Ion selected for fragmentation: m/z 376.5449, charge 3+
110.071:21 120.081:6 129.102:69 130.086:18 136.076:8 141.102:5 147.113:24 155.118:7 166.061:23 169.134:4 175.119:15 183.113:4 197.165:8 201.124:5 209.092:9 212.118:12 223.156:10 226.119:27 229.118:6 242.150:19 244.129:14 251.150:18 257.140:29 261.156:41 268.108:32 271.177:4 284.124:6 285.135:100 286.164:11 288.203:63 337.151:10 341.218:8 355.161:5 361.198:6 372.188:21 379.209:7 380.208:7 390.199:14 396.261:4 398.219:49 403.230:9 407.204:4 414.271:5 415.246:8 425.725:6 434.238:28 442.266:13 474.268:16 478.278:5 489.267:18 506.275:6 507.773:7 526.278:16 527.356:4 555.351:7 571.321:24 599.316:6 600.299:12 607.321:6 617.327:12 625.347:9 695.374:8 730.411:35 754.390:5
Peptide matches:
* IFHLQVENK (very strong)
Mods: none | Calculated mass: 1126.6135 Da | Matched intensity: 40% | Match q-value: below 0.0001 | Protein: Uncharacterized protein (SMUL_1200, A0AA86AN12) | Observed mass: 1126.613 Da
Assignments: 129.102 -> y1-H2O, 398.219 -> b3, 730.411 -> y6, 434.238 -> b7 2+, 147.113 -> y1, 110.071 -> imm. H, 372.188 -> y3-H2O, 489.267 -> y4, 130.086 -> y1-NH3, 526.278 -> int FHLQ, 244.129 -> y2-NH3, 390.199 -> y3, 617.327 -> y5, 600.299 -> y5-NH3, 341.218 -> int LQV, 380.208 -> b3-H2O, 379.209 -> int HLQ, 507.773 -> y8 2+, 120.081 -> imm. F, 599.316 -> y5-H2O, 425.725 -> b7-NH3 2+, 478.278 -> int HLQV
Further peaks fit a co-eluting peptide: KIEALPADLR (3+), giving 175.119 -> y1, 288.203 -> y2, 403.230 -> y3, 442.266 -> b4, 474.268 -> y4, 555.351 -> b5, 571.321 -> y5

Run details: Species listed for the study: Sulfurospirillum multivorans and Sulfurospirillum cavolei NBRC 109482. Experimental condition: material: cells; extract: crude extract, short SDS gel cleanup. Enzyme: trypsin. Instrument: Orbitrap Fusion, HCD.